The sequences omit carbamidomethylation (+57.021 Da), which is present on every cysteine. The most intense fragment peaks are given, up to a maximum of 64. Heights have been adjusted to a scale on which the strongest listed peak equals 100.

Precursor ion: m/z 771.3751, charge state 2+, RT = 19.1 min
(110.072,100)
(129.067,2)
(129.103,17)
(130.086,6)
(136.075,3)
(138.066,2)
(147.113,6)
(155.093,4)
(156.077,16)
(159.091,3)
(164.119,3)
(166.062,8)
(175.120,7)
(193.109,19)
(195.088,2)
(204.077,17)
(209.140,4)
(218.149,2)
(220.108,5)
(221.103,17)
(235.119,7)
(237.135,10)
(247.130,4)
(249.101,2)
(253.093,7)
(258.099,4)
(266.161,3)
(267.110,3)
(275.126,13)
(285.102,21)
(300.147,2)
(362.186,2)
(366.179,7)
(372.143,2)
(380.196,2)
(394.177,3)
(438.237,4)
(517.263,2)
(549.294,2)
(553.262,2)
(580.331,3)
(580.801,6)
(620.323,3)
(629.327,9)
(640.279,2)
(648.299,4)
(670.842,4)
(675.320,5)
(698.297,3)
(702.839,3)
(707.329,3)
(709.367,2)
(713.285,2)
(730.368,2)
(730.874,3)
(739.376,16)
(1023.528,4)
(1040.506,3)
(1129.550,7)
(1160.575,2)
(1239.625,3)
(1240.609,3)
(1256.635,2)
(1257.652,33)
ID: HM(+15.99)PHWKRDGYAK - 99%
Mods: oxidation on M2
Cleavages seen: 9 of 11
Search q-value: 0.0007
Order taken from the database: W5-K6, G9-Y10
Annotation: 110.072 (imm(H)) | 1257.652 (y10) | 285.102 (b2) | 129.103 (y1-H2O) | 221.103 (b2-CH4SO) | 739.376 (parent-CH4SO^2+) | 629.327 (y10^2+) | 235.119 (int PH) | 130.086 (y1-NH3) | 147.113 (y1) | 580.801 (y9^2+) | 438.237 (y4) | 1023.528 (y8) | 670.842 (y11-CH4SO^2+) | 1239.625 (y10-H2O) | 1240.609 (y10-NH3) | 702.839 (y11^2+) | 620.323 (y10-H2O^2+) | 136.075 (imm(Y)) | 159.091 (imm(W)) | 549.294 (int PHWK) | 218.149 (y2) | 709.367 (y6) | 1160.575 (y9) | 553.262 (y5)

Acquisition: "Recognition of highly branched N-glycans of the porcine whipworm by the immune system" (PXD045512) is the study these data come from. This one is from Trichuris suis. Proteolytic enzyme: trypsin. Measured on Q Exactive.